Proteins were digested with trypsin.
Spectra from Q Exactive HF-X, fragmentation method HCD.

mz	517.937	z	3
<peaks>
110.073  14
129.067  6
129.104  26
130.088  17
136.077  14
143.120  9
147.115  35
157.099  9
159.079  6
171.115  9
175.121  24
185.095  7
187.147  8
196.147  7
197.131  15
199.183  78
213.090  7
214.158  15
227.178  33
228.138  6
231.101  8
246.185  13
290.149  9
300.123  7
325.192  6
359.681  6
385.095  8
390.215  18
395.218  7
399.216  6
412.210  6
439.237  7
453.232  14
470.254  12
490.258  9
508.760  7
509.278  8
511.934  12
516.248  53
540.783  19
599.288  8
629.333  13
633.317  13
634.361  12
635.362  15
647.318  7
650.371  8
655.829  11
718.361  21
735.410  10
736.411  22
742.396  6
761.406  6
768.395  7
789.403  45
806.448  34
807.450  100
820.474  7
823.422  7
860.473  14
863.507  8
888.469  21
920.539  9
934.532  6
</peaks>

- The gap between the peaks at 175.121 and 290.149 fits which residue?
  The interval measures 115.028 and matches aspartate (D), residue mass 115.027.

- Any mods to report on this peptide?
  No, none.

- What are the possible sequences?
  QITETGVGHIPEDR [99%]

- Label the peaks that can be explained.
  y1 +R = 175.121; y2 +D = 290.149; y4 +PE = 516.248; y5 +I = 629.333; y7 +GH = 823.422; y7++ = 412.210; y9++ +GV = 490.258; y10++ +T = 540.783; y12++ +TE = 655.829; y12-NH3++ = 647.318; b3-H2O = 325.192; b8-H2O = 768.395; b9-H2O++ = 453.232; a2 = 214.158; precursor-H2O+++ = 511.934; imm H = 110.073

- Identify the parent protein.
  ABC transporter ATP-binding protein (KII88_00295, A0AB35FVX3, Leuconostoc gelidum), residues 331 to 344 (not unique: other genes encoding it, 2).

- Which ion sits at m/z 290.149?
  For m/z 290.149, the assignment is y2: the last 2 residues (DR), charge 1+.